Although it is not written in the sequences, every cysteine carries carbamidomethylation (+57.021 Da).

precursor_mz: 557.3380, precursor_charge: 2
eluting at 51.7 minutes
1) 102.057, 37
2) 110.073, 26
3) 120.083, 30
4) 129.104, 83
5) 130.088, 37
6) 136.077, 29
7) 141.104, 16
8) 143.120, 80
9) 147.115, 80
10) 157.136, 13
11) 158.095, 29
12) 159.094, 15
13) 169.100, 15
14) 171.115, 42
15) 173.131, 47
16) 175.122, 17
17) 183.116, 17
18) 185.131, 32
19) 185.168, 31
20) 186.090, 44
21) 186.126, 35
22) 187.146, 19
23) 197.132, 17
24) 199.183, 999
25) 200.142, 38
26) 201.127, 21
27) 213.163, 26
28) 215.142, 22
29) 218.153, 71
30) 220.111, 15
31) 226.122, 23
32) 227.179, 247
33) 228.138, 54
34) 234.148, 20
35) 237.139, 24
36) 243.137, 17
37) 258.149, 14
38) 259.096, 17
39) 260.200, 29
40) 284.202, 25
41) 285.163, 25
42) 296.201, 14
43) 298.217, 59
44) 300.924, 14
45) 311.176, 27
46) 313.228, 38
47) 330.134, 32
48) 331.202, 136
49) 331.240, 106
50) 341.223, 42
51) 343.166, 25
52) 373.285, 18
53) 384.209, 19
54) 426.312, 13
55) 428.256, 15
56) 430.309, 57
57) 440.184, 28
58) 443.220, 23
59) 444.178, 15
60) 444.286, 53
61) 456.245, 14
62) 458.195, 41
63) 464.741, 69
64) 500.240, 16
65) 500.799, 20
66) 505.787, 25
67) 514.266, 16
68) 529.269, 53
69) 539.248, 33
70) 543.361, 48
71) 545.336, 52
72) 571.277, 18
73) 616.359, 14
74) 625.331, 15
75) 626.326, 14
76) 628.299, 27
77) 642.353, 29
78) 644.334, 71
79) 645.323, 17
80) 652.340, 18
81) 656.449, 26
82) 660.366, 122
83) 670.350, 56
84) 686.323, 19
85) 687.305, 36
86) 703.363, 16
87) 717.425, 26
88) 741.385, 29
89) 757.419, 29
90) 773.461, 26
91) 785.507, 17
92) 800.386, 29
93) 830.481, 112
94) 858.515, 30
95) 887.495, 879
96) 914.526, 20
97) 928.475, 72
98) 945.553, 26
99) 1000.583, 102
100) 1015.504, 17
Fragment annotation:
147.115  y1 +K
218.153  y2 +A
331.240  y3 +I
430.309  y4 +V
545.336  y5 +D
660.366  y6 +D
830.481  y8 +GI
887.495  y9 +G
1000.583  y10 +L
500.799  y10^2
227.179  b2 +LL
284.202  b3 +G
341.223  b4 +G
129.104  y1-H2O
130.088  y1-NH3
200.142  y2-H2O
201.127  y2-NH3
313.228  y3-H2O
642.353  y6-H2O
199.183  a2
143.120  int(LG-CO)
157.136  int(IA-CO)
171.115  int(LG)
185.131  int(IA)
185.168  int(VI-CO)
213.163  int(VI)
228.138  int(LGG)
330.134  int(DDV)
343.166  int(GGID)
443.220  int(IDDV)
Call: LLGGIDDVIAK
Est. probability: 0.99
Intensity explained: 64%
Bond coverage: 10 of 10
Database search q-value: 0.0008
Protein's organism: Brochothrix thermosphacta
Precursor neutral mass: 1112.661 Da
Residues whose order the peaks leave open: none
Probable co-eluting peptide: SEKGELIEEIVLPSK, 3+, precursor 557.65. Ions: y2 234.148, y3 331.202, y4 444.286, y5 543.361, b6 644.334, b7 757.419, y8 914.526, b9 1015.504

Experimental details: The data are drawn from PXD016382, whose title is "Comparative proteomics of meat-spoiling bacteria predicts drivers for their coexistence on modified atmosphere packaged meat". Sample details: material: bacterial cells; medium: meat simulation medium; time: exponential growth phase. Peptides were produced with trypsin as the protease. MS instrument: Q Exactive HF-X | fragmentation: HCD.